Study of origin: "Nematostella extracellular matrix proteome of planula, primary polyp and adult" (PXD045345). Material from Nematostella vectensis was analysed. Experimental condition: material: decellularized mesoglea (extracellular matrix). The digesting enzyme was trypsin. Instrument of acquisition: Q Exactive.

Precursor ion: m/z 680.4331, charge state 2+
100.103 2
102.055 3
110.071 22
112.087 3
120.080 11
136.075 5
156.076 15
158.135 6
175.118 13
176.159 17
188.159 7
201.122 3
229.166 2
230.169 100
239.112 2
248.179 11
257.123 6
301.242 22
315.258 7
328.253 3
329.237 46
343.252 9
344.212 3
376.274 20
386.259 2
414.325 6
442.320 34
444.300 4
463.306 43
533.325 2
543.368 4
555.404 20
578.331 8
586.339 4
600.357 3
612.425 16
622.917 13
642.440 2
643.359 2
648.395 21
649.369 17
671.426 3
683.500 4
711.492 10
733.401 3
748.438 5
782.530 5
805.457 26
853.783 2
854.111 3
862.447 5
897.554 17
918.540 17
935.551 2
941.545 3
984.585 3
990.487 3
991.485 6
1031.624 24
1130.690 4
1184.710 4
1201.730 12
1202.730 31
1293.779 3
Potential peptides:
* [TMT6plex]-VLLGVADSK[TMT6plex] (near certain)
Modifications: a TMT 6/10/11-plex tag on the N-terminus and a TMT 6/10/11-plex tag on K9 | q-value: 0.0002 | Observed mass: 1358.852 Da | Order not fixed by the main ion series: none
What each peak is:
100.103 2 ?
102.055 3 ?
110.071 22 ?
112.087 3 ?
120.080 11 ?
136.075 5 ?
156.076 15 ?
158.135 6 ?
175.118 13 ?
176.159 17 ?
188.159 7 ?
201.122 3 ?
229.166 2 ?
230.169 100 tag ion
239.112 2 ?
248.179 11 ?
257.123 6 ?
301.242 22 a1
315.258 7 ?
328.253 3 ?
329.237 46 b1
343.252 9 ?
344.212 3 ?
376.274 20 y1
386.259 2 ?
414.325 6 a2
442.320 34 b2
444.300 4 ?
463.306 43 y2
533.325 2 ?
543.368 4 ?
555.404 20 b3
578.331 8 y3
586.339 4 ?
600.357 3 ?
612.425 16 b4
622.917 13 ?
642.440 2 ?
643.359 2 ?
648.395 21 ?
649.369 17 y4
671.426 3 precursor-H2O 2+
683.500 4 a5
711.492 10 b5
733.401 3 ?
748.438 5 y5
782.530 5 b6
805.457 26 y6
853.783 2 ?
854.111 3 ?
862.447 5 ?
897.554 17 b7
918.540 17 y7
935.551 2 ?
941.545 3 ?
984.585 3 b8
990.487 3 ?
991.485 6 ?
1031.624 24 y8
1130.690 4 ?
1184.710 4 ?
1201.730 12 ?
1202.730 31 ?
1293.779 3 ?